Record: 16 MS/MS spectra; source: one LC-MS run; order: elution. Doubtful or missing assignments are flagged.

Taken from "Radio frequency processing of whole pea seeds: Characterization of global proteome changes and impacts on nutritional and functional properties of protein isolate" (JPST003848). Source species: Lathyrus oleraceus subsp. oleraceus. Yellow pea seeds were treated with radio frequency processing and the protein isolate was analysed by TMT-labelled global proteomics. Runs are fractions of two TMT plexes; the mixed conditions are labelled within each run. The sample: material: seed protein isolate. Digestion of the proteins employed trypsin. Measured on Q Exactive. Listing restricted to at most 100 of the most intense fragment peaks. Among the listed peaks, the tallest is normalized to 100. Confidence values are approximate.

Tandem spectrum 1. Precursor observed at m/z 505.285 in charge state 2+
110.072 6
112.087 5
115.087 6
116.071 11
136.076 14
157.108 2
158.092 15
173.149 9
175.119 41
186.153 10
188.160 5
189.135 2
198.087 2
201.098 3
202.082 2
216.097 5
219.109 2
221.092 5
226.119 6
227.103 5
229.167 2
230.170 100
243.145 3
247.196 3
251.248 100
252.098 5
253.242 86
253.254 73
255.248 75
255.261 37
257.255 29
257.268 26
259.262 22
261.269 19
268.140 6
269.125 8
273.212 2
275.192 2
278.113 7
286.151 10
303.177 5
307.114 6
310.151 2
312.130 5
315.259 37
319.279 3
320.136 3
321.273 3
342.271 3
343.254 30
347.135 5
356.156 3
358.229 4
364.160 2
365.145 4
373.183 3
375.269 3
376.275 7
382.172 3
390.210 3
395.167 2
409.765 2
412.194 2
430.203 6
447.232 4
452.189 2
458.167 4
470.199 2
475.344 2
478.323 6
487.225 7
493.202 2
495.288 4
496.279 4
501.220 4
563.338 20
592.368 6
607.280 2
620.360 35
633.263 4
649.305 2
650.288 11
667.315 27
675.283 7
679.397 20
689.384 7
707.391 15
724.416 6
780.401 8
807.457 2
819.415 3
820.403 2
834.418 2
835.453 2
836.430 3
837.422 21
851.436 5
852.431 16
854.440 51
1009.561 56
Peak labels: 175.12 y1, 303.18 y2, 390.21 y3, 447.23 y4, 667.32 y6, 343.25 b1, 563.34 b3, 620.36 b4, 707.39 b5, 835.45 b6, 157.11 y1-H2O, 158.09 y1-NH3, 286.15 y2-NH3, 373.18 y3-NH3, 430.20 y4-NH3, 487.23 y5-NH3, 649.31 y6-H2O, 650.29 y6-NH3, 689.38 b5-H2O, 315.26 a1, 478.32 a2, 592.37 a4, 679.40 a5, 807.46 a6, 496.28 precursor-H2O²⁺, 1009.56 precursor, 202.08 internal GGS, 278.11 internal YGG, 365.15 internal YGGS, 112.09 Imm-R-NH3, 136.08 Imm-Y, 230.17 intact tag
Peptide: (tmt)-IYGGSQR [confident]

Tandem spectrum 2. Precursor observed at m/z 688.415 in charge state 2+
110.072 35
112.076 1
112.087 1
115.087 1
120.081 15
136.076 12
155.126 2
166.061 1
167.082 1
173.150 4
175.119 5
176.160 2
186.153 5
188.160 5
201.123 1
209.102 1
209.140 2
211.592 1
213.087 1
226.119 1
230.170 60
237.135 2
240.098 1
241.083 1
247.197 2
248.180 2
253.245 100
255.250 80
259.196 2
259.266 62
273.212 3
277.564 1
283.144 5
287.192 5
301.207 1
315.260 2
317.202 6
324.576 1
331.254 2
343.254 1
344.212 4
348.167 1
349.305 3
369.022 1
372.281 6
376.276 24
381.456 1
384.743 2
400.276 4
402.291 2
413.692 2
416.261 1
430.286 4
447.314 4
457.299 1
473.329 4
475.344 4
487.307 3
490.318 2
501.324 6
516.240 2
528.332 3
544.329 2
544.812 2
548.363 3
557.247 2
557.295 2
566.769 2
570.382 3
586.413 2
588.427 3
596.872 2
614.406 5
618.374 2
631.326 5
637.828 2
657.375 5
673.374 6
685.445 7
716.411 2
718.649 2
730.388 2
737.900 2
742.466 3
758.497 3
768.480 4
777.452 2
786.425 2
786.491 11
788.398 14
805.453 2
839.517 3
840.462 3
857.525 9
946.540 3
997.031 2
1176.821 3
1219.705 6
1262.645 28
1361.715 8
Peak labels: 376.28 y1, 475.34 y2, 588.43 y3, 946.54 y7, 317.20 b1, 430.29 b2, 487.31 b3, 673.37 b5, 788.40 b6, 685.45 y4-H2O, 402.29 a2, 230.17 intact tag
Peptide: (tmt)-SLGADDIVK(tmt) [fairly confident]

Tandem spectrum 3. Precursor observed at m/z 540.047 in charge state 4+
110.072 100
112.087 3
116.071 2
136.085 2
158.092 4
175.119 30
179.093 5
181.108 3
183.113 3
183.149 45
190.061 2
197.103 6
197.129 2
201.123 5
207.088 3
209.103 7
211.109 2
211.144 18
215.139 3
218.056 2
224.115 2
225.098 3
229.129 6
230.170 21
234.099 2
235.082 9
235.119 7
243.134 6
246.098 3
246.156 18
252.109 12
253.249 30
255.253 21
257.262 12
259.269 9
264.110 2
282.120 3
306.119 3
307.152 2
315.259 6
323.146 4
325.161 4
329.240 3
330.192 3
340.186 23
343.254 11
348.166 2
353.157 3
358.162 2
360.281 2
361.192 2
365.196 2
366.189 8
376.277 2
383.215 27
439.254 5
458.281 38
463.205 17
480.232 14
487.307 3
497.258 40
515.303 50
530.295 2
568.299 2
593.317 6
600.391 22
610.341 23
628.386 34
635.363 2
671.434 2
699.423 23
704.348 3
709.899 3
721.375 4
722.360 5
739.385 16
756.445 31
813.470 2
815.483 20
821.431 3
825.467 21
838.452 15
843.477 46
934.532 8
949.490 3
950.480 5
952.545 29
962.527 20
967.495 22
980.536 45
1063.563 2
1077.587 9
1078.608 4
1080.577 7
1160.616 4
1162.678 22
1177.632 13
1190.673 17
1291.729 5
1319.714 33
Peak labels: 175.12 y1, 246.16 y2, 383.22 y3, 497.26 y4, 610.34 y5, 739.39 y6, 838.45 y7, 967.50 y8, 1080.58 y9, 1177.63 y10, 343.25 b1, 458.28 b2, 515.30 b3, 628.39 b4, 699.42 b5, 756.45 b6, 843.48 b7, 980.54 b8, 1077.59 b9, 1190.67 b10, 1319.71 b11, 709.90 b12²⁺, 158.09 y1-NH3, 229.13 y2-NH3, 366.19 y3-NH3, 480.23 y4-NH3, 593.32 y5-NH3, 721.38 y6-H2O, 722.36 y6-NH3, 361.19 y6-H2O²⁺, 821.43 y7-NH3, 949.49 y8-H2O, 1160.62 y10-NH3, 825.47 b7-H2O, 962.53 b8-H2O, 530.30 b9-H2O²⁺, 315.26 a1, 487.31 a3, 600.39 a4, 815.48 a7, 952.55 a8, 1162.68 a10, 181.11 internal HA-CO, 183.15 internal PI-CO, 197.10 internal SH-CO, 207.09 internal SH-H2O, 209.10 internal HA, 211.14 internal PI, 215.14 internal IE-CO, 224.12 internal NH-CO, 225.10 internal SH, 235.12 internal HP, 243.13 internal IE, 252.11 internal NH, 264.11 internal GSH-H2O, 282.12 internal GSH, 323.15 internal NHA, 340.19 internal PIE, 353.16 internal AGSH, 358.16 internal EVE, 365.20 internal INH, 439.25 internal PIEV, 568.30 internal PIEVE, 110.07 Imm-H, 112.09 Imm-R-NH3, 230.17 intact tag
Peptide: (tmt)-LDGLAGSHPIEVEINHAR [confident]

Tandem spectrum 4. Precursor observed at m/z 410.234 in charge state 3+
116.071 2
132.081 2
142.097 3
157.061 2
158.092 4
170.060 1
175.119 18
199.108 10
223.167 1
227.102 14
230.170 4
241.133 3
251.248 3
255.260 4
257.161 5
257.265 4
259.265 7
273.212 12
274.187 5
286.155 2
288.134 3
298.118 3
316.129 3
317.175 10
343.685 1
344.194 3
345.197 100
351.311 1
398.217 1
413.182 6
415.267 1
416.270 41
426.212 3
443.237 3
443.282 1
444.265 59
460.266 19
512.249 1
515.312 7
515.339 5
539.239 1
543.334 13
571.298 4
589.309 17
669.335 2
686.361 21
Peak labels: 175.12 y1, 274.19 y2, 460.27 y3, 589.31 y4, 686.36 y5, 343.69 y5²⁺, 345.20 b1, 444.27 b2, 543.33 b3, 158.09 y1-NH3, 257.16 y2-NH3, 443.24 y3-NH3, 571.30 y4-H2O, 286.16 y4-H2O²⁺, 669.34 y5-NH3, 416.27 a2, 515.34 a3, 199.11 internal PE-CO, 227.10 internal PE, 288.13 internal EW-CO, 298.12 internal EW-H2O, 316.13 internal EW, 413.18 internal PEW, 512.25 internal VPEW, 230.17 intact tag
Peptide: (tmt)-DVVPEWVR [confident]

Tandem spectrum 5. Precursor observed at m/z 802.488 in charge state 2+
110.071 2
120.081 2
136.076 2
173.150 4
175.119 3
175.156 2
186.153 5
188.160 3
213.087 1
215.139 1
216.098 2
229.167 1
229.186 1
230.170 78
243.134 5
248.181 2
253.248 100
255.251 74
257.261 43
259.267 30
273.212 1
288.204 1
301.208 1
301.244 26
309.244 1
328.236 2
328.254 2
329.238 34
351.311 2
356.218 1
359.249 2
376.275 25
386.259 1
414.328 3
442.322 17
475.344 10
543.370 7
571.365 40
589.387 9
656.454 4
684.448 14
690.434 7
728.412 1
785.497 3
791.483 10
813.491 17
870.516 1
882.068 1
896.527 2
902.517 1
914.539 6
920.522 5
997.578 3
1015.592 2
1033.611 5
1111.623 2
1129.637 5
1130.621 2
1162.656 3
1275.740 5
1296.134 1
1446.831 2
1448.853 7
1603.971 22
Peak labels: 376.28 y1, 475.34 y2, 589.39 y3, 690.43 y4, 791.48 y5, 920.52 y6, 1033.61 y7, 1162.66 y8, 1275.74 y9, 329.24 b1, 442.32 b2, 571.37 b3, 684.45 b4, 813.49 b5, 914.54 b6, 1015.59 b7, 1129.64 b8, 359.25 y1-NH3, 902.52 y6-H2O, 896.53 b6-H2O, 997.58 b7-H2O, 1111.62 b8-H2O, 301.24 a1, 414.33 a2, 543.37 a3, 656.45 a4, 785.50 a5, 1603.97 precursor, 356.22 internal LEL, 230.17 intact tag
Peptide: (tmt)-VLELETTNVK(tmt) [confident]

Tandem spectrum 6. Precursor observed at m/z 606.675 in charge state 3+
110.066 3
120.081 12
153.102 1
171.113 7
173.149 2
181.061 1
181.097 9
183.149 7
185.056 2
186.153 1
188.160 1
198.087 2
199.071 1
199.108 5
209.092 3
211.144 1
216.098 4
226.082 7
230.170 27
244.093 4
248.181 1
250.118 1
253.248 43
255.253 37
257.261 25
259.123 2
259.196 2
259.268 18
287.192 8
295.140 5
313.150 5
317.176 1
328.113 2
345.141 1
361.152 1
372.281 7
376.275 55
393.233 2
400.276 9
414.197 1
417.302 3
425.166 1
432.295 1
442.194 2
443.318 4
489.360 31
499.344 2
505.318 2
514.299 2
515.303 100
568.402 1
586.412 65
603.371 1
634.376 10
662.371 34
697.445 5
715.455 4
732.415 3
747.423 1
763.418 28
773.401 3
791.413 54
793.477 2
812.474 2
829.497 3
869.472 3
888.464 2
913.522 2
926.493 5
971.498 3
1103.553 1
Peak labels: 376.28 y1, 489.36 y2, 586.41 y3, 715.46 y4, 829.50 y5, 514.30 y7²⁺, 287.19 b1, 400.28 b2, 515.30 b3, 662.37 b4, 791.41 b5, 888.46 b6, 1103.55 b8, 568.40 y3-H2O, 697.45 y4-H2O, 812.47 y5-NH3, 913.52 y6-NH3, 773.40 b5-H2O, 971.50 b7-H2O, 259.20 a1, 372.28 a2, 634.38 a4, 763.42 a5, 171.11 internal PT-CO, 181.10 internal PT-H2O, 183.15 internal PL-CO, 198.09 internal TN-H2O, 199.11 internal PT, 211.14 internal PL, 216.10 internal TN, 226.08 internal NE-H2O, 244.09 internal NE, 295.14 internal PTN-H2O, 313.15 internal PTN, 345.14 internal TNE, 442.19 internal EPTN, 120.08 Imm-F, 230.17 intact tag
Peptide: (tmt)-GLDFEPTNEPLK(tmt) [confident]

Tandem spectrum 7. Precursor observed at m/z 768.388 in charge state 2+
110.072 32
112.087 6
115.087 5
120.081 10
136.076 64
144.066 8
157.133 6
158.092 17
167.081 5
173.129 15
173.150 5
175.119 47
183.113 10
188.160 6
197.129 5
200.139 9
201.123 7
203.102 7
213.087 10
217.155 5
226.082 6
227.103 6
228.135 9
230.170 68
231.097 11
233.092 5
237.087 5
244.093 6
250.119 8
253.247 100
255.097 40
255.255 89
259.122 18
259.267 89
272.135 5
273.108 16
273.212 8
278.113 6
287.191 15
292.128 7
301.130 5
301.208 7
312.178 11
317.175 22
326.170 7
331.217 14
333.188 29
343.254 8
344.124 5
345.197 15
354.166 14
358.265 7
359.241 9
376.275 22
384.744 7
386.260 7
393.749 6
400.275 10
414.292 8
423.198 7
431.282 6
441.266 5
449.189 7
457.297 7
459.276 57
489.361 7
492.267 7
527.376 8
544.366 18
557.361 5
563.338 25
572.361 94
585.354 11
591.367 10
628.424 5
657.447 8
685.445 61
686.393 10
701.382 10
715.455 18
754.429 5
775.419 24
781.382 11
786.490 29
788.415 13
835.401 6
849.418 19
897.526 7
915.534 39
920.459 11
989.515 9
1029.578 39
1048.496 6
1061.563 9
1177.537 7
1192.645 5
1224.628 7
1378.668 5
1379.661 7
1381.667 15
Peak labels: 175.12 y1, 359.24 y3, 835.40 y7, 287.19 b1, 386.26 b2, 701.38 b4, 788.42 b5, 1048.50 b7, 1177.54 b8, 158.09 y1-NH3, 358.27 a2, 112.09 Imm-R-NH3, 230.17 intact tag
Peptide: (tmt)-GVWESMEEALR [leaning]

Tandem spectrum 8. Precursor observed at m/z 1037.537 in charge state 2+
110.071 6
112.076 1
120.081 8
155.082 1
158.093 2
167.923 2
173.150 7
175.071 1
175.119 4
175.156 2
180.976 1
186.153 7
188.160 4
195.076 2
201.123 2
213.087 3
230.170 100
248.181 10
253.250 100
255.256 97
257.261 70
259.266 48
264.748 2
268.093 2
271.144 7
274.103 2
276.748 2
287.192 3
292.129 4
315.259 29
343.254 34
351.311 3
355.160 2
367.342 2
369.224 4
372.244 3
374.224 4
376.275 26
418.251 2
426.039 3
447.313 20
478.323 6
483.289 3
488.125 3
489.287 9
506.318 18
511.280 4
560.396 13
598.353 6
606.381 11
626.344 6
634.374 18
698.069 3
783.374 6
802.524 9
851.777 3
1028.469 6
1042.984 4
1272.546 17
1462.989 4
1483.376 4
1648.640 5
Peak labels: 376.28 y1, 447.31 y2, 560.40 y3, 802.52 y5, 343.25 b1, 506.32 b2, 634.37 b3, 783.37 b4, 1028.47 b7, 1272.55 b9, 315.26 a1, 478.32 a2, 606.38 a3, 230.17 intact tag
Peptide: [+229.1629]-LYQC[+45.9877]SSAEDLELAK[+229.1629] [fairly confident]

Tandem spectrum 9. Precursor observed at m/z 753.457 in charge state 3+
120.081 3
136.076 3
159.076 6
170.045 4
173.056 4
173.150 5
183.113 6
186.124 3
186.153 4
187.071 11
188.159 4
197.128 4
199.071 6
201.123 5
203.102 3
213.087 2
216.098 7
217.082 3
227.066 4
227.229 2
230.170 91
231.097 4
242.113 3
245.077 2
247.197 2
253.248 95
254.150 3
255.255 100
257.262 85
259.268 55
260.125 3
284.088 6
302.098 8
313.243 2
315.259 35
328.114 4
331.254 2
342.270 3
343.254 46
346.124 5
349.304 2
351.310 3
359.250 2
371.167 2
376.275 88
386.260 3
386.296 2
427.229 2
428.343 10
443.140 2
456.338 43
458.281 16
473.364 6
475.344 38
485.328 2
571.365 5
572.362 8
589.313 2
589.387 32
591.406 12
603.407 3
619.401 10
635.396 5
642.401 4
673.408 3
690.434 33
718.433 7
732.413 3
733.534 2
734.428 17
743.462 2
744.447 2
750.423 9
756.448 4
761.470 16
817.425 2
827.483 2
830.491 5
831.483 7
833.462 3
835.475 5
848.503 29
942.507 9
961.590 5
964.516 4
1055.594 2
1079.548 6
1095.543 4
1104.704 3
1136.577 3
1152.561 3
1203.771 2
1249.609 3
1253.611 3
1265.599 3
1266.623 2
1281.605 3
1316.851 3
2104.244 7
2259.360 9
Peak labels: 376.28 y1, 733.53 y2, 1104.70 y5, 1203.77 y6, 1316.85 y7, 343.25 b1, 458.28 b2, 571.37 b3, 642.40 b4, 756.45 b5, 827.48 b6, 942.51 b7, 1055.59 b8, 359.25 y1-NH3, 315.26 a1, 230.17 intact tag
Peptide: (tmt)-IDIANADLVEEIK(tmt)K(tmt) [confident]

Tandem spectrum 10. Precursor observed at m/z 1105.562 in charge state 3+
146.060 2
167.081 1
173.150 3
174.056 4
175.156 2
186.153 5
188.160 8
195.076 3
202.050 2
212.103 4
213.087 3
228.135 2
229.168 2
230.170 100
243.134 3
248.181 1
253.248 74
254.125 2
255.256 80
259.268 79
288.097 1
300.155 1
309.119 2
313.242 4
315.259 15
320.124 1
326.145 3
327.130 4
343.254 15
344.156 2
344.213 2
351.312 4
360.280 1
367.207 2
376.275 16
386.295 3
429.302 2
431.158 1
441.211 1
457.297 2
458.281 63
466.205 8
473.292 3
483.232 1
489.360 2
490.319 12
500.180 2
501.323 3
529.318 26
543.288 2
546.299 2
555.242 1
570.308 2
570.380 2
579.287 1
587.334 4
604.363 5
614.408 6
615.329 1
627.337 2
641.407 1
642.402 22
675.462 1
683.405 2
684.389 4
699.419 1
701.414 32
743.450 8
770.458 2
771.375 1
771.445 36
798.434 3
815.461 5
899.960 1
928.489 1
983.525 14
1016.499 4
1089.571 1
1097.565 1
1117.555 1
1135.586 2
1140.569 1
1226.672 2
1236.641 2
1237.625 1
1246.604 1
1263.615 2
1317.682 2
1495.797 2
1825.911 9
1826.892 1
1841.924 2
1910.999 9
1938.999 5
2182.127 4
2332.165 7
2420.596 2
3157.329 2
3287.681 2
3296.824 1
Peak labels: no ion series assigned
Peptide: unidentified

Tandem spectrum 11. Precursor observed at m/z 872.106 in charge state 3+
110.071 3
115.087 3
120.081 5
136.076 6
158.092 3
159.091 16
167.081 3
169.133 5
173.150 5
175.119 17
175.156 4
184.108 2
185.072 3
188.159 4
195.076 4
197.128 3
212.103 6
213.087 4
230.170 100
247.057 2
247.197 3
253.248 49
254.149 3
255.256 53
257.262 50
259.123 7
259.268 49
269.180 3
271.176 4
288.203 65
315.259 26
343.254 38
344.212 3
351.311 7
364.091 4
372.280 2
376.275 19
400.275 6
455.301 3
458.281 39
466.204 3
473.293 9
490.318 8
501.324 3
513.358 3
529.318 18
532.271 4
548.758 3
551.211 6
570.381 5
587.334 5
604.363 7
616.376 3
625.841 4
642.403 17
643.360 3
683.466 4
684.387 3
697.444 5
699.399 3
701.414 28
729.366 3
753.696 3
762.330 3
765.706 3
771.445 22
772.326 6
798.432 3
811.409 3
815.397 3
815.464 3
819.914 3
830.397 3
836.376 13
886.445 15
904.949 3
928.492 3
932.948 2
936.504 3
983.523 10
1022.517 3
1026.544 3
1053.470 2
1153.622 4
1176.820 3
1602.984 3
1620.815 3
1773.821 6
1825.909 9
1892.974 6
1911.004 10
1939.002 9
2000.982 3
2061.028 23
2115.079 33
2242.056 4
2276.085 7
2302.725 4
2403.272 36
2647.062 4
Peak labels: 175.12 y1, 288.20 y2, 616.38 y6, 343.25 b1, 458.28 b2, 529.32 b3, 643.36 b4, 886.45 b6, 158.09 y1-NH3, 271.18 y2-NH3, 1153.62 y11-CH4SO, 315.26 a1, 501.32 a3, 136.08 Imm-Y, 230.17 intact tag
Peptide: (tmt)-LDANENPYGPPPEVM(ox)EALGSIR [leaning]

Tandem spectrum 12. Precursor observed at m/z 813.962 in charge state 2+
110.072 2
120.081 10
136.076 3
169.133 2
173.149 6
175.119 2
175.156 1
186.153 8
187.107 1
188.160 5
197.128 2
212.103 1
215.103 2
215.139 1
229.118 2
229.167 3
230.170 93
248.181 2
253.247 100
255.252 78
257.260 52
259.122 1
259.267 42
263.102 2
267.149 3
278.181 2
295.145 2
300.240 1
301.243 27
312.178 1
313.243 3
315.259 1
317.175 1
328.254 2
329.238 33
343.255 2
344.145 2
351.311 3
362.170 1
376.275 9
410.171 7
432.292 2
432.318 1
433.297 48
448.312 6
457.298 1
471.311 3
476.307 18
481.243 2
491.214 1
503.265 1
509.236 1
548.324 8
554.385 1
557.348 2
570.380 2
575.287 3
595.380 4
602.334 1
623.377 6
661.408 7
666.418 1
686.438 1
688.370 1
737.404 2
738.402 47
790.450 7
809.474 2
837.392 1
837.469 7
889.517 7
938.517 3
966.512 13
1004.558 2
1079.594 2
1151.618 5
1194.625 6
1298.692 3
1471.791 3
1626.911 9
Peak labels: 376.28 y1, 433.30 y2, 548.32 y3, 661.41 y4, 790.45 y5, 889.52 y6, 1151.62 y8, 1298.69 y9, 329.24 b1, 476.31 b2, 623.38 b3, 738.40 b4, 837.47 b5, 966.51 b6, 1079.59 b7, 1194.63 b8, 301.24 a1, 448.31 a2, 595.38 a3, 809.47 a5, 938.52 a6, 1626.91 precursor, 344.15 internal DVE, 362.17 internal FDV, 410.17 internal FFD, 491.21 internal FDVE, 509.24 internal FFDV, 120.08 Imm-F, 230.17 intact tag
Peptide: (tmt)-VFFDVEIDGK(tmt) [confident]

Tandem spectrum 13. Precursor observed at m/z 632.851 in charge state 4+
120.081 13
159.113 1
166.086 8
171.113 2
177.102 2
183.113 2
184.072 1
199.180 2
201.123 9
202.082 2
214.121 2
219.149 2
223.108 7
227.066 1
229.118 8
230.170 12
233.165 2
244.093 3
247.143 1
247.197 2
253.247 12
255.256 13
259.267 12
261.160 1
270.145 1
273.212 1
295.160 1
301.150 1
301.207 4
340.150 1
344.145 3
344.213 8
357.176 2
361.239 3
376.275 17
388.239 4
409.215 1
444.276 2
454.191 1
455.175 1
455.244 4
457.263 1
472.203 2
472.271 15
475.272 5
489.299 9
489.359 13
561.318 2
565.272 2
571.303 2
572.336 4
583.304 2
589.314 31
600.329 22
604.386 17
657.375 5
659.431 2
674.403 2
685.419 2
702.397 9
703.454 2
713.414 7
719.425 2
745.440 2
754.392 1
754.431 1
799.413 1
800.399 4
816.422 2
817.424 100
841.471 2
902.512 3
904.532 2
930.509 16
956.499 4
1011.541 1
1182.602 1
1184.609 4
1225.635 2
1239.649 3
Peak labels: 376.28 y1, 344.21 b1, 589.31 b4, 702.40 b5, 817.42 b6, 571.30 b4-H2O, 799.41 b6-H2O, 800.40 b6-NH3, 561.32 a4, 674.40 a5, 357.18 internal DLQ, 120.08 Imm-F, 230.17 intact tag
Peptide: [+229.1629]-NSGTLDGC[+45.9877]K[+229.1629]LFGVDLQK[+229.1629] [fairly confident]

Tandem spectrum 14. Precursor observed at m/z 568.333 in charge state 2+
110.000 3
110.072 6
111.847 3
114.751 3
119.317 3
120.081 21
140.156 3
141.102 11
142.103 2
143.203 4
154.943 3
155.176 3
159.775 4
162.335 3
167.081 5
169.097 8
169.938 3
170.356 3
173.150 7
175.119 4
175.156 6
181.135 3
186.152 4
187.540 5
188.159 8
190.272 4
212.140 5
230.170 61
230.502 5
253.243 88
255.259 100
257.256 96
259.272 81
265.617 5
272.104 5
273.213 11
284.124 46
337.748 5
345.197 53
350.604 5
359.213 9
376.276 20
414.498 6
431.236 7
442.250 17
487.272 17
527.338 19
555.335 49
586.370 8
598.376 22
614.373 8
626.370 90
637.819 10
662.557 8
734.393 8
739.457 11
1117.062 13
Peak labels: no ion series assigned
Peptide: unknown

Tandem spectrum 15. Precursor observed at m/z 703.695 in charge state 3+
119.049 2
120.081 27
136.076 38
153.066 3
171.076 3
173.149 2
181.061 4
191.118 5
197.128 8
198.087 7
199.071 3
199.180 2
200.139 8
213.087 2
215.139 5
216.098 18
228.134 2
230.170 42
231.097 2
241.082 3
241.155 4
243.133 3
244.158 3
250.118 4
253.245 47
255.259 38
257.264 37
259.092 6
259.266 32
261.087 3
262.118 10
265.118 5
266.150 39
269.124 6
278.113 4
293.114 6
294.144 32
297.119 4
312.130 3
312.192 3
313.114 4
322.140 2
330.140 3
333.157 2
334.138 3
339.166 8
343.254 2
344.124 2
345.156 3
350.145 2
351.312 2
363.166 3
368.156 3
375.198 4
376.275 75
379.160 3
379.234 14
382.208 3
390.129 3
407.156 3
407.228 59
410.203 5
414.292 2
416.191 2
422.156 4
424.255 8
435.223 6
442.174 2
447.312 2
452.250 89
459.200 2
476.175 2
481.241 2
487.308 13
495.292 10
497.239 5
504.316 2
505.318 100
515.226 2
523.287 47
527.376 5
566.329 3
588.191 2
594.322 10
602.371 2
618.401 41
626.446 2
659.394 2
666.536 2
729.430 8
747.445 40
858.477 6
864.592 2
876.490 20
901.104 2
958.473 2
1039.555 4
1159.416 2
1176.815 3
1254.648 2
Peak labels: 376.28 y1, 505.32 y2, 618.40 y3, 747.45 y4, 876.49 y5, 487.31 y2-H2O, 244.16 y2-H2O²⁺, 729.43 y4-H2O, 858.48 y5-H2O, 230.17 intact tag
Peptide: (tmt)-EATDIPETM(ox)EELEK(tmt) [leaning]

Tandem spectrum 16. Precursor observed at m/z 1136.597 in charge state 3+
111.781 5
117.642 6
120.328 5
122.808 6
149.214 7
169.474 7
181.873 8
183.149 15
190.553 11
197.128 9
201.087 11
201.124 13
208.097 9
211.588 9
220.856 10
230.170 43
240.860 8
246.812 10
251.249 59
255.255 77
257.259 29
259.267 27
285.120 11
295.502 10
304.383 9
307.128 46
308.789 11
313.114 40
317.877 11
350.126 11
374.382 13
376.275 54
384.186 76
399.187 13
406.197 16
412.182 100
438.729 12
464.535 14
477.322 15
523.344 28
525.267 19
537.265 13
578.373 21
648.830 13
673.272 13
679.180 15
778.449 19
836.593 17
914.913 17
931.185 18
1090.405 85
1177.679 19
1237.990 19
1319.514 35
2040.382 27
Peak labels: no ion series assigned
Peptide: no reliable match